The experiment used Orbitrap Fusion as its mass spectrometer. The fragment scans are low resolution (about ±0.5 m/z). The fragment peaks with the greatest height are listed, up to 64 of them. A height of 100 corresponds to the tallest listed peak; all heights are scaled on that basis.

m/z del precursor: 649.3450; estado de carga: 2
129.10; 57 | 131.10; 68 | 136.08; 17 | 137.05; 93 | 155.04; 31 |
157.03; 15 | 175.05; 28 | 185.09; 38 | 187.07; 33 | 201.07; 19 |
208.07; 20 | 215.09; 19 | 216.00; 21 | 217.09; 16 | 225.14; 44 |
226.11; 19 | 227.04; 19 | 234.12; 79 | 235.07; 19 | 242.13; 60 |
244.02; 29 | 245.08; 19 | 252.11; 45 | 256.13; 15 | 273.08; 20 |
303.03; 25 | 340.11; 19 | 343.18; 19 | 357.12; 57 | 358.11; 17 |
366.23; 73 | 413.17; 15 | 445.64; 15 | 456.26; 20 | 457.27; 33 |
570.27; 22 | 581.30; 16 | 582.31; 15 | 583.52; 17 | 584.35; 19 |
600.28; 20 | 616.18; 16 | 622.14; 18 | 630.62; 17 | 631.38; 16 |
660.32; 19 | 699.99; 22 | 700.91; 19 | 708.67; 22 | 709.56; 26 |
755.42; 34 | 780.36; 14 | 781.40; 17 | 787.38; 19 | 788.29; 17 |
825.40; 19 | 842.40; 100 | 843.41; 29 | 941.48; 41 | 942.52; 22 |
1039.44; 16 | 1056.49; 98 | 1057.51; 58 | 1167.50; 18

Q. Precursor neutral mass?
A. 1296.675 Da [(m/z − 1.00728) × 2].

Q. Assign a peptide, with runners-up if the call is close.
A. {"LQDVSGQLNSTK[Label:13C(6)15N(2)]": "secure"}

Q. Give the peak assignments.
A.
y1-H2O: 137.05
y1: 155.04
b2-NH3: 225.14
b2: 242.13
y2: 256.13
b3-NH3: 340.11
y3: 343.18
b3: 357.12
b3 isotope: 358.11
b4: 456.26
y4: 457.27
y5: 570.27
b6: 600.28
y7: 755.42
y8-NH3: 825.40
y8: 842.40
y8 isotope: 843.41
y9: 941.48
y9 isotope: 942.52
y10-NH3: 1039.44
y10: 1056.49
y10 isotope: 1057.51
y11-NH3: 1167.50

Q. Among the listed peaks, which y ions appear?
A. y1, y2, y3, y4, y5, y7, y8, y9 and y10.

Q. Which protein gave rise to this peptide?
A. Bromodomain-containing protein 2 (BRD2, P25440), residues 740 to 751.

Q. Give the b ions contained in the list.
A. b2, b3, b4 and b6.

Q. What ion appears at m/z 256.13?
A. That's y2 at m/z 256.13, in other words the last 2 residues (TK), charge 1+.